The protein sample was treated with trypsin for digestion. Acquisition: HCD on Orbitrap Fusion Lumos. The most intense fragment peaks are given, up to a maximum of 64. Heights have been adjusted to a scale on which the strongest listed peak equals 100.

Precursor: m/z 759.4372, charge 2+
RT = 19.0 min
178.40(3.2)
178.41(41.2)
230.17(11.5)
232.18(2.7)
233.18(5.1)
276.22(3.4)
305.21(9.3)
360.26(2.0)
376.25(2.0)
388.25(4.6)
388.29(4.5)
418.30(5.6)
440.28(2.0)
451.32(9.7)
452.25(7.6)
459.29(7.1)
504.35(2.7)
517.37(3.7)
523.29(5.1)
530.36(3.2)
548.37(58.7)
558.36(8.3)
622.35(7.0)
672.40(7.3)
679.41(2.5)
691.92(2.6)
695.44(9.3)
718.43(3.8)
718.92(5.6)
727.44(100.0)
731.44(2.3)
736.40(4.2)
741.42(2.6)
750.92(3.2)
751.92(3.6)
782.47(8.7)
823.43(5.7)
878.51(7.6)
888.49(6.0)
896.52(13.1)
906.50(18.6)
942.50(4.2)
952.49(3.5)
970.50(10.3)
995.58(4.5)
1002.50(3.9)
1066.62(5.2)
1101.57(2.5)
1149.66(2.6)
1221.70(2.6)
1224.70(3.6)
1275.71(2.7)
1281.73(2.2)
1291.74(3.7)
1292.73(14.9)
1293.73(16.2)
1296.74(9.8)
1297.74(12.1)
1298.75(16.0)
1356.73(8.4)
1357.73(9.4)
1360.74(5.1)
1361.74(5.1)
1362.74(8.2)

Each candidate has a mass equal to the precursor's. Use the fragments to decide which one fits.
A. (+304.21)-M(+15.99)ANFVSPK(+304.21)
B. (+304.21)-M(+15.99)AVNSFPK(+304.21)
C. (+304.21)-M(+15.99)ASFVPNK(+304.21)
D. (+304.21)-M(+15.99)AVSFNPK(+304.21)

(+304.21)-M(+15.99)AVNSFPK(+304.21), choice B. Matched b and y ions stand at 7 for A, 13 for B, 5 for C and 9 for D.

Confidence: secure
What each peak is: 305.21 [cleaved tag], 451.32 [y1], 452.25 [b1], 459.29 [b2-64], 523.29 [b2], 530.36 [y2-18], 548.37 [y2], 558.36 [b3-64], 622.35 [b3], 672.40 [b4-64], 695.44 [y3], 727.44 [p-64^2], 736.40 [b4], 750.92 [p-17^2], 782.47 [y4], 823.43 [b5], 878.51 [y5-18], 896.52 [y5], 906.50 [b6-64], 942.50 [a6], 952.49 [b6-18], 970.50 [b6], 995.58 [y6], 1066.62 [y7]